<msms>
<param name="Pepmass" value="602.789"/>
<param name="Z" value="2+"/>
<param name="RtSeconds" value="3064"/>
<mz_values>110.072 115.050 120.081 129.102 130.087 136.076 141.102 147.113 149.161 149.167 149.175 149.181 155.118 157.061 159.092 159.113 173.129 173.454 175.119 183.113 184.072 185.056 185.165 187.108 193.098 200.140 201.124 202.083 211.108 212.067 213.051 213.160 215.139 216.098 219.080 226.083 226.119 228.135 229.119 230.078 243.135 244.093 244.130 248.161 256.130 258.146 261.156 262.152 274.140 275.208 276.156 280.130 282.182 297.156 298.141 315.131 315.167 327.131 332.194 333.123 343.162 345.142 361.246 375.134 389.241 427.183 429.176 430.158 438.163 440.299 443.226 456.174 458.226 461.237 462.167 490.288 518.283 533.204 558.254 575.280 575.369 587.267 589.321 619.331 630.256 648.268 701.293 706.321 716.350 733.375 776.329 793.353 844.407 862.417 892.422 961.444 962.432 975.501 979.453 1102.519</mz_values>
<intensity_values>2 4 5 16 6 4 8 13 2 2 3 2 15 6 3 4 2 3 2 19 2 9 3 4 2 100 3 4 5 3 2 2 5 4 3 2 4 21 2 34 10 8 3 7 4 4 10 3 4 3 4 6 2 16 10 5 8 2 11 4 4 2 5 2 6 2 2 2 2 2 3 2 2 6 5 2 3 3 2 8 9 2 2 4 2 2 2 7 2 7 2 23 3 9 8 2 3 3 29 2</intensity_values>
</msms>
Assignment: NN[Deamidated]IENTELEK
Posterior probability: 70%
Alternatives: N[Deamidated]NIENTELEK (30%)
The fragments leave the site open.
From protein: R3H domain protein (HMPREF0397_1504, D5RE69)
Precursor neutral mass: 1203.563 Da
Explained peaks, assuming the first:
- y1-18, 129.102
- y1-17, 130.087
- y1, 147.113
- a2, 202.083
- b2-18, 212.067
- b2-17, 213.051
- b2, 230.078
- y2-18, 258.146
- y2, 276.156
- a3, 315.167
- b3, 343.162
- y3, 389.241
- y4, 518.283
- y5, 619.331
- y6-17, 716.350
- y6, 733.375
- y7-18, 844.407
- y7, 862.417
- y8, 975.501

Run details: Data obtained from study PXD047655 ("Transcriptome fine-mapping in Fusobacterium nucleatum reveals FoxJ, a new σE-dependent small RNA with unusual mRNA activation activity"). Source organism: Fusobacterium nucleatum subsp. nucleatum ATCC 23726. Sample conditions: strain: ATCC 23726; material: cells; genome: NZ_CP028109.1. Proteins were digested with trypsin. Measured on Orbitrap Fusion (HCD).